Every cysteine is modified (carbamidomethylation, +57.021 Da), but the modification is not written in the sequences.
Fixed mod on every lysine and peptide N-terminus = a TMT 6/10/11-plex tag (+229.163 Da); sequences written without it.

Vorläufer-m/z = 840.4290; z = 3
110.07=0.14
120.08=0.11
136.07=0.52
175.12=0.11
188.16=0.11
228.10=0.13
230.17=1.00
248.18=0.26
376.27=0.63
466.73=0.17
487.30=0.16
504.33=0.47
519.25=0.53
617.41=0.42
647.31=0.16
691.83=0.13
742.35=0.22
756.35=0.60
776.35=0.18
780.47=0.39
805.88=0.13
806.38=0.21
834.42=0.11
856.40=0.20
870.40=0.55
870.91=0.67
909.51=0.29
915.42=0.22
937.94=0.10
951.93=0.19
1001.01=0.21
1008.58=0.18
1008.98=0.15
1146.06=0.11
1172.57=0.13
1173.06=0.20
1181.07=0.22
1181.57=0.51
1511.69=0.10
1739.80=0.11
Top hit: SSDQERYSSLEVEYLQK
Confidence: 0.99
Other candidates: none in contention
Molecular formula: C104[13C]8H177N25[15N]2O38 | Calculated mass: 2518.2957 Da | Precursor error: -12.1 ppm | Cleavages seen: 11 of 16 | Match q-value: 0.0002 | Protein match: Nuclear pore complex protein Nup133 (Nup133, Q8R0G9) | Position in protein: 825-841 | Taxon: Mus musculus | Order taken from the database: S1-D3, Y7-L10
Assignments:
376.27 y1 +K
504.33 y2 +Q
617.41 y3 +L
780.47 y4 +Y
909.51 y5 +E
1008.58 y6 +V
1001.01 y14++
519.25 b3 +SSD
647.31 b4 +Q
776.35 b5 +E
466.73 b6++ +R
691.83 b10++
1511.69 b11 +E
756.35 b11++
805.88 b12++ +V
1739.80 b13 +E
870.40 b13++
951.93 b14++ +Y
487.30 y2-NH3
915.42 b6-NH3
834.42 precursor-H2O+++
136.07 Y immonium
230.17 cleaved tag
806.38 b12++ isotope
870.91 b13++ isotope

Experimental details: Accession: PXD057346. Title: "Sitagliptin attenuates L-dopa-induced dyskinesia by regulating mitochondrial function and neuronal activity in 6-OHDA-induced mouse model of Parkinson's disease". The biological material was derived from Mus musculus. Recorded for this sample: run type: fraction series; material: striatum; mixed conditions: vehicle + L-dopa and sitagliptin + L-dopa; fraction: fraction 11. Cleavage enzyme: trypsin. Fragment spectra were generated by HCD and measured on Orbitrap Exploris 240.